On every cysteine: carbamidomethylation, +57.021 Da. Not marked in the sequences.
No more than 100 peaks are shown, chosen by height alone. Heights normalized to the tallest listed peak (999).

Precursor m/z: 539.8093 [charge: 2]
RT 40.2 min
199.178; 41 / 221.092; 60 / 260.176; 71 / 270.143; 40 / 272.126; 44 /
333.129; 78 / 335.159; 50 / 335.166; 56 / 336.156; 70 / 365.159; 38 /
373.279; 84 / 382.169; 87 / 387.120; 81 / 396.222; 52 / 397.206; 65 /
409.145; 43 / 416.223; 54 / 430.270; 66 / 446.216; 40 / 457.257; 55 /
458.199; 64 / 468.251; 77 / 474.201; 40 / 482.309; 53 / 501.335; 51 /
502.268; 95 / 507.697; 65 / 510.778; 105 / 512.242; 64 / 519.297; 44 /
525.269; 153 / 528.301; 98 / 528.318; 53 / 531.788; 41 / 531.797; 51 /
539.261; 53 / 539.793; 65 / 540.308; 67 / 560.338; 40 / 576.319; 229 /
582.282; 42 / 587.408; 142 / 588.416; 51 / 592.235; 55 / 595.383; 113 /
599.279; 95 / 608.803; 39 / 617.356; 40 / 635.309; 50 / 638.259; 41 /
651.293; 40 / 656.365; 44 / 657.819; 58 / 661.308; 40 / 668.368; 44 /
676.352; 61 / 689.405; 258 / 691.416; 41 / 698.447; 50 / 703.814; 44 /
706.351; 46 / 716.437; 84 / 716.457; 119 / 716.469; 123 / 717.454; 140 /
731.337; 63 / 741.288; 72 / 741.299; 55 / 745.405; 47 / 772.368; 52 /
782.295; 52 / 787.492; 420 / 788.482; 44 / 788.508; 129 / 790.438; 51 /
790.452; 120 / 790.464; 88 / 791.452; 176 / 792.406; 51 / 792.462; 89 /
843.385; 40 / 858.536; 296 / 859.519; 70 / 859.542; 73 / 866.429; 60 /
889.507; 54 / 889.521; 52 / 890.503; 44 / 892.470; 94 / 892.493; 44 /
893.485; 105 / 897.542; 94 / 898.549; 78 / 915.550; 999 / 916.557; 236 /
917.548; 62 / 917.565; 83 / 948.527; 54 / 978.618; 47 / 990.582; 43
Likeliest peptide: YGAAETLLIK
Confidence: 99%
Other candidates: none in contention
PTMs: none; Chemical formula: C50H83N11O15; Error: -2.7 ppm; Share of listed intensity explained: 34%; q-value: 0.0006; Organism: Candidatus Lokiarchaeum; Order not shown by the fragments: T6-L7, L8-K10
Peak identities:
- 221.092: b2+
- 272.126: internal AAE
- 373.279: y3+
- 474.201: b5-H2O+
- 587.408: y5+
- 588.416: y5+ isotope
- 698.447: y6-H2O+
- 706.351: b7+
- 716.457: y6+
- 787.492: y7+
- 858.536: y8+
- 859.542: y8+ isotope
- 897.542: y9-H2O+
- 898.549: y9-H2O+ isotope
- 915.550: y9+
- 916.557: y9+ isotope
- 917.565: y9+ 2nd isotope

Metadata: Sampled organism(s): Candidatus Lokiarchaeum ossiferum. Sample conditions: material: formaldehyde-crosslinked cell lysate; treatment: anti-Lokiactin antibody pull-down; extract: immunoprecipitation, on-bead digest. Protein cleavage by trypsin. Measurements were performed with timsTOF HT as the instrument.